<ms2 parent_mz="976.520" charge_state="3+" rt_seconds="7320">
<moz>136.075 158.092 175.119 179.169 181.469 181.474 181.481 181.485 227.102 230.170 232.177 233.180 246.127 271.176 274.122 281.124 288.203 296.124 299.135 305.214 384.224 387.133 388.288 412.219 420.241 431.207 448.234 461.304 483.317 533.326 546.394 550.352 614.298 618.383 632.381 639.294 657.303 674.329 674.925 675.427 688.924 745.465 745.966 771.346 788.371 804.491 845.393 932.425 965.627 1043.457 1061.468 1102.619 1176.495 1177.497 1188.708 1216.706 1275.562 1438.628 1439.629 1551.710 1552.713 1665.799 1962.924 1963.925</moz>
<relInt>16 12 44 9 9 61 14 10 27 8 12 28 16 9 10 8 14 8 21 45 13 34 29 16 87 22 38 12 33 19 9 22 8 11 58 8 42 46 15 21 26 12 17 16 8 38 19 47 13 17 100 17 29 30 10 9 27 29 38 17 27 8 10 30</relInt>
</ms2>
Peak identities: y1 175.119 | y2 288.203 | y3 448.234 | y5 674.329 | y6 788.371 | y7 845.393 | y8 932.425 | y9 1061.468 | y10 1176.495 | y11 1275.562 | y12 1438.628 | y13 1551.710 | y17 1962.924 | b1 420.241 | b2 533.326 | b3 965.627 | b3^2 483.317 | b6^2 632.381 | b7^2 688.924 | b8^2 745.465 | y1-NH3 158.092 | y2-NH3 271.176 | y3-NH3 431.207 | y5-NH3 657.303 | y6-NH3 771.346 | y9-H2O 1043.457 | int. PE 227.102 | int. C(+57.02)L-CO 246.127 | int. C(+57.02)L 274.122 | int. PSN-H2O 281.124 | int. PSN 299.135 | int. PEC(+57.02) 387.133 | int. PSNI 412.219 | int. LK(+304.21) 546.394 | imm(Y) 136.075 | whole tag 305.214 | b8^2 13C 745.966 | y10 13C 1177.497 | y12 13C 1439.629 | y13 13C 1552.713
Proposed sequence: (+304.21)-DLK(+304.21)PSNILYVDESGNPEC(+57.02)LR (99%)
PTMs: a TMTpro tag on the N-terminus, a TMTpro tag on K3 and carbamidomethylation on C18
Formula: C115[13C]14H209N29[15N]4O41S
Cleavages seen: 16 of 19
Measured neutral mass: 2926.538 Da
Stretches of unproven order: P4-N6, P16-E17

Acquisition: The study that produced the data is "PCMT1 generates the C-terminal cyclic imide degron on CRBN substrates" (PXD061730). The study's record names Homo sapiens and Mus musculus. Sample conditions: run type: fraction series; material: hippocampus; tmt channels: wild type and Crbn knockout mice (4 each); fraction: 7. Proteins were subjected to digestion with trypsin. The spectra come from Orbitrap Eclipse, and fragmentation was by HCD.